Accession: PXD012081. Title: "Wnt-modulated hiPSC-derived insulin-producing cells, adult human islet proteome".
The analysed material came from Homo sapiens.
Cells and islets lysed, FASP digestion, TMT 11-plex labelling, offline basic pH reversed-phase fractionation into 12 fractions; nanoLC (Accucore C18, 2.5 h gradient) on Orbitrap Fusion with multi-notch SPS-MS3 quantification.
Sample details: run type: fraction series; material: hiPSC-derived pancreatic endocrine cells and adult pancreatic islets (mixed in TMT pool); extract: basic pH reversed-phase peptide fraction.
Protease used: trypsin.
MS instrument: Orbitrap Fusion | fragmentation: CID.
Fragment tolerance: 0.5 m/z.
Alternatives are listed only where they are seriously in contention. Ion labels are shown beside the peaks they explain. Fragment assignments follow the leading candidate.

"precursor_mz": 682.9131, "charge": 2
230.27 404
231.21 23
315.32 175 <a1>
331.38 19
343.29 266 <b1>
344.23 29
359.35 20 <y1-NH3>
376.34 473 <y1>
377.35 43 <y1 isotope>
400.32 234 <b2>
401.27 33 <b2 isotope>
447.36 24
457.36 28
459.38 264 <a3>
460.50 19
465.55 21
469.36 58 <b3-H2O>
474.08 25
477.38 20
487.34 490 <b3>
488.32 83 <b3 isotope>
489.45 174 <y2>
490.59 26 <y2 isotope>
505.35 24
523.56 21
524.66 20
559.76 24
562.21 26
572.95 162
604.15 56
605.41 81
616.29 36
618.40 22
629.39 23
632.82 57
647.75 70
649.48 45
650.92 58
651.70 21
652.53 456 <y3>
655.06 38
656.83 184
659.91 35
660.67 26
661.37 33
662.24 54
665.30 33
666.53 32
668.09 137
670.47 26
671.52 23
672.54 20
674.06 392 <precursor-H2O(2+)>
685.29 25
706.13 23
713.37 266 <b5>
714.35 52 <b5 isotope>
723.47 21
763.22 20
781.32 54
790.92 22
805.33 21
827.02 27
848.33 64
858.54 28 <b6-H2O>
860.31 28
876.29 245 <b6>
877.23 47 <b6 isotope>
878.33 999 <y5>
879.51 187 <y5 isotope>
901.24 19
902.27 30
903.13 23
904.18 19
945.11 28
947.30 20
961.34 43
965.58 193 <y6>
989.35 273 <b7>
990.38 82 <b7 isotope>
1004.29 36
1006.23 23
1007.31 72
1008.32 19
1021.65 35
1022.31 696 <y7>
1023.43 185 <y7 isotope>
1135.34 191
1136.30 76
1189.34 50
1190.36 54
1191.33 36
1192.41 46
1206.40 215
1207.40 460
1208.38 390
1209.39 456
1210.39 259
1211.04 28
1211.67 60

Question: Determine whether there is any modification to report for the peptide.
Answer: Yes, specifically a TMT 6/10/11-plex tag on the N-terminus and a TMT 6/10/11-plex tag on K8.

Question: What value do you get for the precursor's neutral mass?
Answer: 1363.812 Da, which is the difference m/z − 1.00728 multiplied by 2.

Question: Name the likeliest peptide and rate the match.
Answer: {"[TMT6plex]-IGSPEYIK[TMT6plex]": 0.99}

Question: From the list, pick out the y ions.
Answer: y1, y2, y3, y5, y6 and y7.